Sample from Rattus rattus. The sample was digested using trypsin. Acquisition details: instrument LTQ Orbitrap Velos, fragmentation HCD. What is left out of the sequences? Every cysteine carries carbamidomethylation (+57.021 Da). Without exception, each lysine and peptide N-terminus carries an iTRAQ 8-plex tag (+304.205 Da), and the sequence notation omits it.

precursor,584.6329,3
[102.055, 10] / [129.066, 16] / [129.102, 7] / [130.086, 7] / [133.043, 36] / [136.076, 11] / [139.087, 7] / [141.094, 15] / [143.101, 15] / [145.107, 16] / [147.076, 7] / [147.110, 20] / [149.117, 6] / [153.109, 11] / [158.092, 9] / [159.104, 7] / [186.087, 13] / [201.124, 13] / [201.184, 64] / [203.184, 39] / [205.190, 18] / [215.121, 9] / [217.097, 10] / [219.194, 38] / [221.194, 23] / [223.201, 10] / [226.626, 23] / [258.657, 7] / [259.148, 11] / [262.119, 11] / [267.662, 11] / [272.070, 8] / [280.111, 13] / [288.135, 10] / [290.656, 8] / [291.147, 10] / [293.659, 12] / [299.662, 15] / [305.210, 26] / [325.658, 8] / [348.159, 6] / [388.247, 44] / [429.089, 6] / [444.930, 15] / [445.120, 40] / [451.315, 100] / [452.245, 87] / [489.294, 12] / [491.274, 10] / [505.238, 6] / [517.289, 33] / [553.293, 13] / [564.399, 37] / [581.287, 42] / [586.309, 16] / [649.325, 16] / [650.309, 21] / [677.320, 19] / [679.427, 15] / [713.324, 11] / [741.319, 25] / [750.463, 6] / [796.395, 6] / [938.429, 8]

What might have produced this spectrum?
M[+15.9949]ECFNADLK (confidence 99%)

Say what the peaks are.
  102.055 imm(E)
  133.043 imm(C(cam))
  305.210 intact tag
  451.315 y1
  452.245 b1
  517.289 b2-64
  553.293 a2
  564.399 y2
  581.287 b2
  586.309 y7^2
  677.320 b3-64
  679.427 y3
  713.324 a3
  741.319 b3
  750.463 y4
  938.429 b5-64

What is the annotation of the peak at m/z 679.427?
Ion y3 is the peak at m/z 679.427: the last 3 residues (DLK), charge 1+.

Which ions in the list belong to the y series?
y1, y2, y3, y4 and y7.

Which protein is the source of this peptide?
Sorting nexin-30 (Snx30, A0A0G2JUF2, Rattus norvegicus), residues 379 to 387.

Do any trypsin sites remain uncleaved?
No.